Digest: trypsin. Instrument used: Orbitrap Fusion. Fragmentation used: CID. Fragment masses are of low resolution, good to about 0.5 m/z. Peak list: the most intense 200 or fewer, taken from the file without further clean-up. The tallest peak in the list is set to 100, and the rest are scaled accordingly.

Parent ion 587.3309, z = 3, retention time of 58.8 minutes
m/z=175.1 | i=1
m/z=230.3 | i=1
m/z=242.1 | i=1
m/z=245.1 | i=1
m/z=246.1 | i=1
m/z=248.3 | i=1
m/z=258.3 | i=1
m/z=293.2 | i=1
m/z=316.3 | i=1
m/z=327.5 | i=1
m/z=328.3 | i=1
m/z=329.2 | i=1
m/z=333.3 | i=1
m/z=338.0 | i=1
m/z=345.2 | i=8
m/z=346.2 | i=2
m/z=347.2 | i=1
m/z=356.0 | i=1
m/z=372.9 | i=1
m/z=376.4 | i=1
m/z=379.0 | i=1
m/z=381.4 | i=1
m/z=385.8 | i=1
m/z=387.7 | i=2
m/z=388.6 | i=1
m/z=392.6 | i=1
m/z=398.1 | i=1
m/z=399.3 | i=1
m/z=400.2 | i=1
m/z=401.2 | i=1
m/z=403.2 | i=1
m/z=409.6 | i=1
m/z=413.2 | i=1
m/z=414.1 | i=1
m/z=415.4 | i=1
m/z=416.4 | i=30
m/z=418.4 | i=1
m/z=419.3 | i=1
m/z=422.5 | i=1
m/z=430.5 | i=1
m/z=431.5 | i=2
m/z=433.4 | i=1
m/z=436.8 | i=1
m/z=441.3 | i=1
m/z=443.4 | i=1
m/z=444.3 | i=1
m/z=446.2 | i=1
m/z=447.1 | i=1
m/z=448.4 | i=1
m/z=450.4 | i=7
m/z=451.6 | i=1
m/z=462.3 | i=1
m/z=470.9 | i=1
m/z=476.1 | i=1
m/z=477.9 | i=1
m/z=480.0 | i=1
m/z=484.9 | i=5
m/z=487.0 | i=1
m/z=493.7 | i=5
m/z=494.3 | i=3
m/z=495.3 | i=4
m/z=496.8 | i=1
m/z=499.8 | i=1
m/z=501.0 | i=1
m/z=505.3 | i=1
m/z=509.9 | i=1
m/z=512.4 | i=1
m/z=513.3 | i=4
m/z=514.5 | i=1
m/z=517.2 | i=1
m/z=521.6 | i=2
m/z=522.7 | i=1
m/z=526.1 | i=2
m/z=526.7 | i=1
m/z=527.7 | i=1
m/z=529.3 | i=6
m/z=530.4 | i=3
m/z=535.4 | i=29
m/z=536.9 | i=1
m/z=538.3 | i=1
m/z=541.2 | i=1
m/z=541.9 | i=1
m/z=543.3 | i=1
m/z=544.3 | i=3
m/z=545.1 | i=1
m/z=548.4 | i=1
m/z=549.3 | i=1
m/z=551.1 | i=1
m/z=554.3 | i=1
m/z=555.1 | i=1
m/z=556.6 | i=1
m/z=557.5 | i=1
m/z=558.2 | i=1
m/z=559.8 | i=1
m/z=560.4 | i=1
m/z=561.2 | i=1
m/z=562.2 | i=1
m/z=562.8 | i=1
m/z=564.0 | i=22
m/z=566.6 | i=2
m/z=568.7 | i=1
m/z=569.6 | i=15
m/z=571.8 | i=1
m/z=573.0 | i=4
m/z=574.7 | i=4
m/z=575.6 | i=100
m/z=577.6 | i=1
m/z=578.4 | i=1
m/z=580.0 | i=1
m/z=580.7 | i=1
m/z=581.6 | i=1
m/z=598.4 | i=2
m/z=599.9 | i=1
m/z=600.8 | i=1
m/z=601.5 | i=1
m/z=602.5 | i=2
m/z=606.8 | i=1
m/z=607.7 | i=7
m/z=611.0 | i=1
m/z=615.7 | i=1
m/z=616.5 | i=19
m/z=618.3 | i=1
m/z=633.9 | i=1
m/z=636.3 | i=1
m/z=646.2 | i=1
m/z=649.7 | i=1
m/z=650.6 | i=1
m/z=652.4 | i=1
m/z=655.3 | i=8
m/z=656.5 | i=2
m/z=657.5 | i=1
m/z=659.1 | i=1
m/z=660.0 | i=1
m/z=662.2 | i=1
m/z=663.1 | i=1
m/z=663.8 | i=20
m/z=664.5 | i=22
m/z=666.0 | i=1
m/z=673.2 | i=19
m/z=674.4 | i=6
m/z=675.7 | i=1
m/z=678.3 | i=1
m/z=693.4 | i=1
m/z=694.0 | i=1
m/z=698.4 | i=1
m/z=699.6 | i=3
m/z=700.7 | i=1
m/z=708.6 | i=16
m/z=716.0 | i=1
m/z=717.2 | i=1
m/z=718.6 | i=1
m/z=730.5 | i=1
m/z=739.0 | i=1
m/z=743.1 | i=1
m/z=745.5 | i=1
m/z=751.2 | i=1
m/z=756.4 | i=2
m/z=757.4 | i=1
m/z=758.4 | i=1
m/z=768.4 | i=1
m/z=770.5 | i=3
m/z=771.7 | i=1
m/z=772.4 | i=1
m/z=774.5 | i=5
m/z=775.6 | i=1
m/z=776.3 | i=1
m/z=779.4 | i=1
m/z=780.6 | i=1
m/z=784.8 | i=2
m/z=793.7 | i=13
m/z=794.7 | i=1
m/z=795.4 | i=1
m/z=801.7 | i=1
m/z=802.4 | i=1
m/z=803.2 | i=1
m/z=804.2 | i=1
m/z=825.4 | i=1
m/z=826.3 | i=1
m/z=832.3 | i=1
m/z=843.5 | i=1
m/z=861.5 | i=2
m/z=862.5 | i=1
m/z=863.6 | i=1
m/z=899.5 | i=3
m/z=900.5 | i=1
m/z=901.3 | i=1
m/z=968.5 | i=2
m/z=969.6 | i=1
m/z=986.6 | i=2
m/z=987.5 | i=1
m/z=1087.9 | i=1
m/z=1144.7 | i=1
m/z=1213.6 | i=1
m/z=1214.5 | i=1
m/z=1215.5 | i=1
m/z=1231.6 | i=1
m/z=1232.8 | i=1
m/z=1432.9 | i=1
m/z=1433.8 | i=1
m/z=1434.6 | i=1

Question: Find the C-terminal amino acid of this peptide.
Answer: Arginine, written R.

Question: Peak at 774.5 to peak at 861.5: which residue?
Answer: The peaks are 87.0 apart, matching serine (S) with residue mass 87.0.

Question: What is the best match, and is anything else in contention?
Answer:
* (tmt)-GILAADESTGSIAK(ac)R: 99%

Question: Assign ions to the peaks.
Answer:
y2+	345.2
y3+	416.4
y8++	431.5
b7++	450.4
b8-H2O++	484.9
b8++	493.7
b3-H2O+	495.3
b3+	513.3
b3+ 13C	514.5
y4+	529.3
y4+ 13C	530.4
b9-H2O++	535.4
b10-H2O++	564.0
b10++	573.0
y5+ or b11++	616.5
b5+	655.3
b12-H2O++	663.8
y6+ or b12++	673.2
b13-H2O++	699.6
b13++	708.6
b6+	770.5
b6+ 13C	771.7
y7+	774.5
y7+ 13C	775.6
b14++	793.7
y8+	861.5
y8+ 13C	862.5
b7+	899.5
b7+ 13C	900.5

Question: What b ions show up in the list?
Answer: b3, b5, b6, b7, b8, b10, b13 and b14.

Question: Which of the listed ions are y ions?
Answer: y2, y3, y4, y7 and y8.

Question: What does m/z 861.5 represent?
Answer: m/z 861.5 corresponds to y8+, i.e. the last 8 residues (STGSIAKR), charge 1+.